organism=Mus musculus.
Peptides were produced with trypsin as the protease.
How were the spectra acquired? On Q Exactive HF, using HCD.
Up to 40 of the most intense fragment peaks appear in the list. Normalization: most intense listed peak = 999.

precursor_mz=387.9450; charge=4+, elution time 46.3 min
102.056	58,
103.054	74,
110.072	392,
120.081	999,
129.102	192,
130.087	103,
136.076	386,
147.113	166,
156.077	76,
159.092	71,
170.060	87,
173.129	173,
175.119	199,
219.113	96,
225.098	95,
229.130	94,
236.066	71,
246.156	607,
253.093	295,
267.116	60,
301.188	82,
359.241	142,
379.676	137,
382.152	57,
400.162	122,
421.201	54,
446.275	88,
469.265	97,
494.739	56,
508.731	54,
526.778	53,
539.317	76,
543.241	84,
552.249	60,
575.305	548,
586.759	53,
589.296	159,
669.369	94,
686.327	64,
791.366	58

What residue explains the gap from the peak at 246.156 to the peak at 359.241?
A residue mass of 113.084, that of leucine or isoleucine (L/I), matches the observed gap of 113.085.

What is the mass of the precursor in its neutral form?
That works out to 1547.751 Da: (m/z − 1.00728) × 4.

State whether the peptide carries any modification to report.
No modifications to list.

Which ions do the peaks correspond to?
y1 +R at 175.119; y2 +A at 246.156; y3 +I at 359.241; y4 +S at 446.275; y8 2+ at 469.265; y9 2+ +D at 526.778; y10 2+ +P at 575.305; b3 +FDH at 400.162; b8 2+ at 508.731; b9 2+ +S at 552.249; y2-NH3 at 229.130; b3-H2O at 382.152; b9-H2O 2+ at 543.241; b10-H2O 2+ at 586.759; internal-DH-CO at 225.098; internal-DH at 253.093; immonium H at 110.072; immonium F at 120.081

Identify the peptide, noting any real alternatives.
FDHPDRTFSSIAR [99%]